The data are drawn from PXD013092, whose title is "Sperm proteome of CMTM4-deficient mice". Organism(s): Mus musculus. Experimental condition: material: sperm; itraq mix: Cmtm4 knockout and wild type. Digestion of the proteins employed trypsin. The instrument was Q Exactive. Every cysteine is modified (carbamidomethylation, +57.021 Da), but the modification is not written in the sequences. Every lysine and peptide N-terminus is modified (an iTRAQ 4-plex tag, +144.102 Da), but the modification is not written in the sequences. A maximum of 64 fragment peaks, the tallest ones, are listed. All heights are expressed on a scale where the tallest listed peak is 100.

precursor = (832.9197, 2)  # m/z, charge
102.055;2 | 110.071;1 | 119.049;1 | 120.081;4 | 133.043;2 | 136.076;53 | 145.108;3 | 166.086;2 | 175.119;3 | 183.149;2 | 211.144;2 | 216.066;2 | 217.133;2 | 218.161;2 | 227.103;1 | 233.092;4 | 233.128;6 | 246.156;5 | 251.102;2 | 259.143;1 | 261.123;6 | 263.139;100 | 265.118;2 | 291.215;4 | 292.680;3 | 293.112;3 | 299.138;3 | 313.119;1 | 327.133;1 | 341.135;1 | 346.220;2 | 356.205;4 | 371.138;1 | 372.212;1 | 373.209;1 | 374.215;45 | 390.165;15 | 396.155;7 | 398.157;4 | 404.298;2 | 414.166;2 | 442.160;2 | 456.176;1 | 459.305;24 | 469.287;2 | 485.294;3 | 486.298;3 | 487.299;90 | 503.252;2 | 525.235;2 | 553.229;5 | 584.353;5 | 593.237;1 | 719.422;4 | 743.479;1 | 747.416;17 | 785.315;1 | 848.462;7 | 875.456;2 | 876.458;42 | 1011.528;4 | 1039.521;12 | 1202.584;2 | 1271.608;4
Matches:
#1 TQLPYEYYSLPF | near certain, 99%
Monoisotopic mass: 1663.8256 Da
Precursor mass error: -0.4 ppm
Protein's organism: Mus musculus
Neutral mass: 1663.825 Da
Residues whose order the peaks leave open: S9-L10
Matched peaks:
102.055;2 (Imm-E) | 110.071;1 (?) | 119.049;1 (?) | 120.081;4 (Imm-F) | 133.043;2 (?) | 136.076;53 (Imm-Y) | 145.108;3 (whole tag) | 166.086;2 (y1) | 175.119;3 (?) | 183.149;2 (internal LP-CO) | 211.144;2 (internal LP) | 216.066;2 (?) | 217.133;2 (?) | 218.161;2 (a1) | 227.103;1 (?) | 233.092;4 (internal YS-H2O) | 233.128;6 (internal PY-CO) | 246.156;5 (b1) | 251.102;2 (internal YS) | 259.143;1 (?) | 261.123;6 (internal PY) | 263.139;100 (y2) | 265.118;2 (internal YE-CO) | 291.215;4 (?) | 292.680;3 (?) | 293.112;3 (internal YE) | 299.138;3 (internal YY-CO) | 313.119;1 (?) | 327.133;1 (internal YY) | 341.135;1 (?) | 346.220;2 (a2) | 356.205;4 (b2-H2O) | 371.138;1 (?) | 372.212;1 (?) | 373.209;1 (?) | 374.215;45 (b2) | 390.165;15 (internal PYE) | 396.155;7 (internal YYS-H2O) | 398.157;4 (?) | 404.298;2 (?) | 414.166;2 (internal YYS) | 442.160;2 (?) | 456.176;1 (internal YEY) | 459.305;24 (a3) | 469.287;2 (b3-H2O) | 485.294;3 (?) | 486.298;3 (?) | 487.299;90 (b3) | 503.252;2 (internal LPYE) | 525.235;2 (?) | 553.229;5 (internal PYEY) | 584.353;5 (b4) | 593.237;1 (?) | 719.422;4 (a5) | 743.479;1 (?) | 747.416;17 (b5) | 785.315;1 (?) | 848.462;7 (a6) | 875.456;2 (?) | 876.458;42 (b6) | 1011.528;4 (a7) | 1039.521;12 (b7) | 1202.584;2 (b8) | 1271.608;4 (b9-H2O)